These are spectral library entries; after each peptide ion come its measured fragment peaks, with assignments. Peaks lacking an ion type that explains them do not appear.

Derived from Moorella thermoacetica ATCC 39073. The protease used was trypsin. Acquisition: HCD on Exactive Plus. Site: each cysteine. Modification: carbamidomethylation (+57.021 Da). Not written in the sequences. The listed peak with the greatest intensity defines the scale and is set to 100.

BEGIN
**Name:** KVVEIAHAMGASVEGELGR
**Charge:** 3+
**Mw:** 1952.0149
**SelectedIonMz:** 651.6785
(175.119 34%) y(1) / (201.123 13%) VE-CO internal / (209.103 24%) AH internal / (211.144 11%) b(2)-NH3 / (228.170 13%) b(2) / (229.118 22%) VE internal
(232.140 11%) y(2) / (328.188 13%) VVE internal / (342.203 22%) VEI internal / (345.224 25%) y(3) / (380.721 12%) b(7)-NH3 2+ / (389.234 74%) b(7) 2+
(416.239 10%) b(8)-NH3 2+ / (424.752 41%) b(8) 2+ / (518.783 14%) b(10) 2+ / (531.288 69%) y(5) / (554.304 11%) b(11) 2+ / (588.812 17%) b(12)-H2O 2+
(597.818 9%) b(12) 2+ / (640.405 31%) b(6) / (642.319 10%) y(6)-H2O / (657.315 25%) y(13) 2+ / (660.329 74%) y(6) / (692.835 11%) y(14) 2+
(759.398 33%) y(7) / (777.467 10%) b(7) / (846.430 56%) y(8) / (848.505 9%) b(8) / (863.428 34%) y(17) 2+ / (912.968 14%) y(18) 2+
(917.468 26%) y(9) / (974.488 100%) y(10) / (1105.529 70%) y(11) / (1176.567 61%) y(12) / (1313.624 18%) y(13) / (1384.662 11%) y(14)
END
Match probability: 99%

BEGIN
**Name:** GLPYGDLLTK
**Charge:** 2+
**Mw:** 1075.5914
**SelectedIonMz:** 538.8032
(84.081 14%) immonium K-NH3 / (86.097 100%) immonium L/I / (129.102 20%) y(1)-H2O / (130.086 7%) y(1)-NH3 / (136.075 10%) immonium Y / (143.118 36%) a(2)
(147.112 11%) y(1) / (171.112 8%) b(2) / (197.129 3%) LT-H2O internal / (201.123 6%) DL-CO internal / (215.138 23%) LT internal / (229.117 3%) DL internal
(230.149 3%) y(2)-H2O / (233.128 26%) PY-CO internal / (248.160 8%) y(2) / (261.123 7%) PY internal / (286.139 3%) GDL internal / (361.245 3%) y(3)
(433.170 7%) PYGD internal / (453.749 38%) y(8) 2+ / (474.328 6%) y(4) / (546.251 4%) PYGDL internal / (646.376 21%) y(6) / (809.437 25%) y(7)
(906.487 9%) y(8)
END
Match probability: 99%

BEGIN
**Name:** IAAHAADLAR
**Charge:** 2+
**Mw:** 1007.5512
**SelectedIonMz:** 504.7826
(86.097 54%) immonium L/I / (110.071 71%) immonium H / (112.087 5%) immonium R-NH3 / (157.133 23%) a(2) / (158.092 5%) y(1)-NH3 / (175.119 32%) y(1)
(181.108 17%) AH-CO internal / (185.128 37%) b(2) / (209.103 38%) AH internal / (256.165 4%) b(3) / (280.140 19%) AAH internal / (351.177 7%) AAHA internal
(359.239 35%) y(3) / (365.229 14%) a(4) / (377.203 100%) y(7) 2+ / (393.225 10%) b(4) / (412.722 31%) y(8) 2+ / (448.240 33%) y(9) 2+
(464.264 5%) b(5) / (474.266 8%) y(4) / (545.303 38%) y(5) / (616.340 88%) y(6) / (650.326 6%) b(7) / (753.399 20%) y(7)
(824.436 19%) y(8) / (895.468 6%) y(9)
END
Match probability: 99%

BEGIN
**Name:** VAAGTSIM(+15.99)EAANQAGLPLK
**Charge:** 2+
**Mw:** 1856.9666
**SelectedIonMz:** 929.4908
(129.102 19%) y(1)-H2O / (130.086 7%) y(1)-NH3 / (143.118 12%) a(2) / (147.113 22%) y(1) / (171.112 21%) b(2) / (183.149 10%) LP-CO internal
(211.144 10%) LP internal / (212.103 5%) AGT-H2O internal / (230.112 6%) AGT internal / (233.131 8%) IM(+15.99)-CO internal / (242.149 10%) b(3) / (260.196 6%) y(2)
(261.125 6%) IM(+15.99) internal / (299.172 6%) b(4) / (357.249 100%) y(3) / (382.208 10%) b(5)-H2O / (400.217 6%) b(5) / (469.242 13%) b(6)-H2O
(470.331 9%) y(4) / (527.355 22%) y(5) / (582.329 7%) b(7)-H2O / (598.394 16%) y(6) / (726.448 5%) y(7) / (840.495 22%) y(8)
(911.532 33%) y(9) / (982.568 31%) y(10) / (1111.608 35%) y(11) / (1194.648 32%) y(12)-CH4SO / (1258.644 46%) y(12) / (1307.732 10%) y(13)-CH4SO
(1371.729 12%) y(13) / (1394.760 12%) y(14)-CH4SO / (1458.757 16%) y(14)
END
Match probability: 99%